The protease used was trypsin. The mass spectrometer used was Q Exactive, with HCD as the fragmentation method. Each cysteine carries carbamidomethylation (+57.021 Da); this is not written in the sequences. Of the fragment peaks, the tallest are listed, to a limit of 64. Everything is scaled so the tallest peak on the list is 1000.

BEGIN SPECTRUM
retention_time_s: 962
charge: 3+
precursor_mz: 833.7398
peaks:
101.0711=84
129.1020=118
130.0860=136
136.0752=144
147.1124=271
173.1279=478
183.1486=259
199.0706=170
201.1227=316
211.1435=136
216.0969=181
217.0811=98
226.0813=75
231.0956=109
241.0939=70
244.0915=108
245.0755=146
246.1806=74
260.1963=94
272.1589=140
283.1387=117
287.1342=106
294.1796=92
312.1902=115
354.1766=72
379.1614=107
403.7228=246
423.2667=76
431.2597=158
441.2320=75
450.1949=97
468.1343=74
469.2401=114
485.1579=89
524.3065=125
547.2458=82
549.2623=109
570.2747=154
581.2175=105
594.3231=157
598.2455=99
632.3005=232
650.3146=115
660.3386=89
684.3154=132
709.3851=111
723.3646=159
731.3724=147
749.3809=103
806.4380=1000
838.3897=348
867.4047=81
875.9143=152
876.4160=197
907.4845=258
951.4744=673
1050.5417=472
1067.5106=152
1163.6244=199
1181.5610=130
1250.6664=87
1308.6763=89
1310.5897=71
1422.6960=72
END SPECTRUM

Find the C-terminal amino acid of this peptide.
K, lysine.

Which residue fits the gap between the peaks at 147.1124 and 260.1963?
The observed gap, 113.0839, agrees with the residue mass of leucine or isoleucine (L/I), 113.0841.

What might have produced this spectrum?
SIASQYVPITEENCTPGQTYIK
P(correct): 99%

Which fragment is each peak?
101.0711 [imm(Q)], 129.1020 [y1-H2O], 130.0860 [y1-NH3], 136.0752 [imm(Y)], 147.1124 [y1], 173.1279 [a2], 183.1486 [internal PI-CO], 201.1227 [b2], 211.1435 [internal PI], 216.0969 [internal SQ], 226.0813 [internal EN-H2O], 231.0956 [internal TE], 244.0915 [internal EN], 260.1963 [y2], 272.1589 [b3], 283.1387 [internal PGQ], 287.1342 [internal ASQ], 294.1796 [internal PIT-H2O], 312.1902 [internal PIT], 379.1614 [internal SQY], 403.7228 [y7++], 441.2320 [internal PITE], 450.1949 [internal ASQY], 469.2401 [b5-H2O], 524.3065 [y4], 547.2458 [internal PGQTY], 570.2747 [internal PITEE], 632.3005 [b6-H2O], 650.3146 [b6], 684.3154 [internal PITEEN], 709.3851 [y6], 731.3724 [b7-H2O], 749.3809 [b7], 806.4380 [y7], 867.4047 [y15-NH3++], 875.9143 [y15++], 876.4160 [y15++ 13C], 907.4845 [y8], 1067.5106 [y9], 1181.5610 [y10], 1310.5897 [y11]